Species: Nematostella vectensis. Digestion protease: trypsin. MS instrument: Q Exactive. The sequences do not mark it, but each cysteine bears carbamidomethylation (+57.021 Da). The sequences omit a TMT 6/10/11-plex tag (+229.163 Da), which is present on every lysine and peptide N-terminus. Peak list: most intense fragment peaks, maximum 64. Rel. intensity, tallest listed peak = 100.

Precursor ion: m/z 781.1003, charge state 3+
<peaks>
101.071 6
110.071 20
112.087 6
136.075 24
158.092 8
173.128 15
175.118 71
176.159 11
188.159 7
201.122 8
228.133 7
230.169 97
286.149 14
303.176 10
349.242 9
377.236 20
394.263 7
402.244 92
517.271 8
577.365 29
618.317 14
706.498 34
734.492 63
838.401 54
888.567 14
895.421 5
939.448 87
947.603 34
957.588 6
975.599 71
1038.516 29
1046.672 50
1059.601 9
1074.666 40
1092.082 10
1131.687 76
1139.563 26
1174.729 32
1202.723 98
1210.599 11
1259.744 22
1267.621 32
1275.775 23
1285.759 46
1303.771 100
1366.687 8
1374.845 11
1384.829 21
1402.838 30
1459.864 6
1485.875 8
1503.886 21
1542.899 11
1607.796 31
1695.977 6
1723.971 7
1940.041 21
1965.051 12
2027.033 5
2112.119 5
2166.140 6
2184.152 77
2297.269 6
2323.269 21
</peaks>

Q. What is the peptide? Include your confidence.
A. FKPGSVGATVTGYTDVQR
Confidence: 0.99

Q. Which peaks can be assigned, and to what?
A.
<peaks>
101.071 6 Imm-Q
110.071 20 unknown
112.087 6 Imm-R-NH3
136.075 24 Imm-Y
158.092 8 y1-NH3
173.128 15 int. TV-CO
175.118 71 y1
176.159 11 unknown
188.159 7 unknown
201.122 8 int. TV
228.133 7 int. VQ
230.169 97 whole tag
286.149 14 y2-NH3
303.176 10 y2
349.242 9 a1
377.236 20 b1
394.263 7 unknown
402.244 92 y3
517.271 8 y4
577.365 29 unknown
618.317 14 y5
706.498 34 a2
734.492 63 b2
838.401 54 y7
888.567 14 b4
895.421 5 unknown
939.448 87 y8
947.603 34 a5
957.588 6 b5-H2O
975.599 71 b5
1038.516 29 y9
1046.672 50 a6
1059.601 9 unknown
1074.666 40 b6
1092.082 10 unknown
1131.687 76 b7
1139.563 26 y10
1174.729 32 a8
1202.723 98 b8
1210.599 11 y11
1259.744 22 unknown
1267.621 32 y12
1275.775 23 a9
1285.759 46 b9-H2O
1303.771 100 b9
1366.687 8 y13
1374.845 11 a10
1384.829 21 b10-H2O
1402.838 30 b10
1459.864 6 unknown
1485.875 8 b11-H2O
1503.886 21 b11
1542.899 11 b12-H2O
1607.796 31 y16
1695.977 6 a13
1723.971 7 b13
1940.041 21 b15
1965.051 12 y17
2027.033 5 unknown
2112.119 5 unknown
2166.140 6 unknown
2184.152 77 unknown
2297.269 6 unknown
2323.269 21 unknown
</peaks>

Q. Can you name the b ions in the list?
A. b1, b2, b4, b5, b6, b7, b8, b9, b10, b11, b13 and b15.

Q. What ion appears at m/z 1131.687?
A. m/z 1131.687 = b7; the first 7 residues (FKPGSVG), charge 1+.